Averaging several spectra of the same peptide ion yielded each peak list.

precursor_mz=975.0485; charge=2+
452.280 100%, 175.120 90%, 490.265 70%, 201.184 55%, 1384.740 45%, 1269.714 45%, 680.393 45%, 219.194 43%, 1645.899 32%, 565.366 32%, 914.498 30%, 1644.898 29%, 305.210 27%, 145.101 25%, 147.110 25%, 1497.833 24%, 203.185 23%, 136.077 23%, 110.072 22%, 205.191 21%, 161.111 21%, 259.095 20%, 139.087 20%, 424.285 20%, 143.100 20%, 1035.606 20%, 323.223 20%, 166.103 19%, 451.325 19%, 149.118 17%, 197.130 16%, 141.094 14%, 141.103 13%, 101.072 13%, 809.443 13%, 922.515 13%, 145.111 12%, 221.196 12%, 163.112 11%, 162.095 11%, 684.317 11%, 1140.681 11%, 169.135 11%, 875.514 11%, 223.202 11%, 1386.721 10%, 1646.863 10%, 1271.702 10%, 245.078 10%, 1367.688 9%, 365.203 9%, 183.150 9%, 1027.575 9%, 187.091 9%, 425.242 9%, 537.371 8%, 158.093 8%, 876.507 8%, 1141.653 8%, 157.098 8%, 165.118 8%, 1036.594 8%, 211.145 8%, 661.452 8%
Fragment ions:
158.093  y1-NH3
169.135  int(PV-CO)
175.120  y1
183.150  int(LP-CO)
197.130  int(PV)
211.145  int(LP)
245.078  int(N(+0.98)E)
305.210  whole tag
424.285  a1
425.242  int(PVID)
452.280  b1
490.265  y4
537.371  a2
565.366  b2
680.393  b3
809.443  b4
914.498  y8
922.515  b5
1027.575  y9
1035.606  b6
1036.594  b6 iso1
1140.681  y10
1269.714  y11
1367.688  y12-NH3
1384.740  y12
1497.833  y13
Ranking:
* (+304.21)-FIN(+0.98)ELLPVIDSLDR [0.99]
Mods: an iTRAQ 8-plex tag on the N-terminus and deamidation on N3 | Theoretical neutral mass: 1948.0824 Da | Matched intensity: 51% | Bonds covered: 8 of 13 | Protein: Protein GrpE (grpE, P09372) | Taxon: Escherichia coli

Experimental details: Organism of origin: Escherichia coli. The technique used to fragment the peptides was HCD.